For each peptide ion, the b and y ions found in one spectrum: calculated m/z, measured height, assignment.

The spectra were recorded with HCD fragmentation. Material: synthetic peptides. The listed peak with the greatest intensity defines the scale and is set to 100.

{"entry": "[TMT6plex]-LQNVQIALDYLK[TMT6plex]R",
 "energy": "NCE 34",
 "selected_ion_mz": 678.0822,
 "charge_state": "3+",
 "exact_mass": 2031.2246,
 "peakList": [[175.119, 13, "y1"], [266.692, 1, "y2++"], [323.234, 1, "y3++"], [343.254, 12, "b1"], [404.766, 100, "y4++"], [462.279, 4, "y5++"], [471.313, 6, "b2"], [518.821, 3, "y6++"], [532.377, 1, "y2"], [554.340, 4, "y7++"], [585.356, 13, "b3"], [610.882, 3, "y8++"], [674.911, 7, "y9++"], [684.424, 13, "b4"], [724.445, 5, "y10++"], [781.467, 6, "y11++"], [808.524, 4, "y4"], [812.483, 15, "b5"], [845.496, 12, "y12++"], [923.551, 3, "y5"], [925.567, 5, "b6"], [929.564, 10, "b12++"], [996.604, 3, "b7"], [1036.635, 2, "y6"], [1107.672, 4, "y7"], [1109.688, 1, "b8"], [1220.756, 2, "y8"], [1224.715, 10, "b9"]]}

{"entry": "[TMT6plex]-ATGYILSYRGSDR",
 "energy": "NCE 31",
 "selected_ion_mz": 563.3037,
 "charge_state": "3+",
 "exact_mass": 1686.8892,
 "peakList": [[175.119, 57, "y1"], [301.207, 5, "b1"], [377.186, 3, "y6++"], [402.255, 2, "b2"], [420.702, 1, "y7++"], [434.199, 11, "y4"], [459.276, 8, "b3"], [477.244, 2, "y8++"], [533.786, 2, "y9++"], [622.340, 36, "b4"], [627.856, 7, "b9++"], [643.828, 3, "y11++"], [694.352, 11, "y12++"], [699.883, 2, "b11++"], [735.424, 31, "b5"], [757.396, 100, "b12++"], [848.508, 7, "b6"], [935.540, 4, "b7"]]}

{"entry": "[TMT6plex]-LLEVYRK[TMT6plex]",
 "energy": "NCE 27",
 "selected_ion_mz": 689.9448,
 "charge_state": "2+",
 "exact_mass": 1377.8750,
 "peakList": [[343.254, 49, "b1"], [376.276, 100, "y1"], [397.758, 13, "y4++"], [456.338, 24, "b2"], [462.279, 3, "y5++"], [502.311, 7, "b6++"], [518.821, 4, "y6++"], [532.377, 4, "y2"], [585.381, 46, "b3"], [684.449, 21, "b4"], [695.440, 8, "y3"], [794.509, 24, "y4"], [847.513, 16, "b5"], [923.551, 22, "y5"], [1003.614, 26, "b6"], [1036.635, 44, "y6"]]}

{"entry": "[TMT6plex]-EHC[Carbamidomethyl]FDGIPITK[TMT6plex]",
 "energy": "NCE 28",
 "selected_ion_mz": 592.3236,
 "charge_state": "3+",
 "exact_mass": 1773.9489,
 "peakList": [[328.655, 6, "b3++"], [344.234, 71, "y4++"], [376.276, 6, "y1"], [402.189, 4, "b4++"], [459.702, 16, "b5++"], [477.323, 41, "y2"], [488.213, 100, "b6++"], [496.272, 5, "b2"], [544.755, 15, "b7++"], [590.407, 9, "y3"], [656.302, 3, "b3"], [687.460, 81, "y4"], [803.371, 1, "b4"], [918.398, 2, "b5"], [975.419, 10, "b6"], [1088.503, 22, "b7"]]}

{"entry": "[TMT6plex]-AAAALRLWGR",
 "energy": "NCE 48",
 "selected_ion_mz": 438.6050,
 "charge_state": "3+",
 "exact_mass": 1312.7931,
 "peakList": [[175.119, 50, "y1"], [232.140, 23, "y2"], [301.207, 40, "b1"], [344.206, 2, "y5++"], [372.244, 81, "b2"], [392.256, 12, "b6++"], [418.220, 31, "y3"], [436.267, 1, "y7++"], [443.282, 100, "b3"], [471.785, 2, "y8++"], [507.304, 4, "y9++"], [514.319, 56, "b4"], [531.304, 29, "y4"], [627.403, 11, "b5"]]}

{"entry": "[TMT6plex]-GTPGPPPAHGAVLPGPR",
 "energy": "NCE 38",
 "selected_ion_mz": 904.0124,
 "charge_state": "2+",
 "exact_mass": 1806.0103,
 "peakList": [[175.119, 35, "y1"], [272.172, 10, "y2"], [287.192, 81, "b1"], [329.193, 8, "y3"], [388.239, 100, "b2"], [426.246, 67, "y4"], [452.262, 10, "y9++"], [521.288, 20, "b9++"], [536.307, 13, "y11++"], [539.330, 14, "y5"], [542.314, 76, "b4"], [549.798, 45, "b10++"], [584.833, 33, "y12++"], [585.317, 25, "b11++"], [633.359, 8, "y13++"], [634.851, 7, "b12++"], [638.398, 13, "y6"], [639.366, 12, "b5"], [709.436, 14, "y7"], [736.419, 5, "b6"], [766.457, 40, "y8"], [903.516, 53, "y9"], [904.509, 60, "b8"], [974.553, 12, "y10"], [1071.606, 55, "y11"], [1098.589, 6, "b10"], [1168.659, 59, "y12"], [1265.711, 23, "y13"], [1322.733, 18, "y14"], [1419.786, 59, "y15"]]}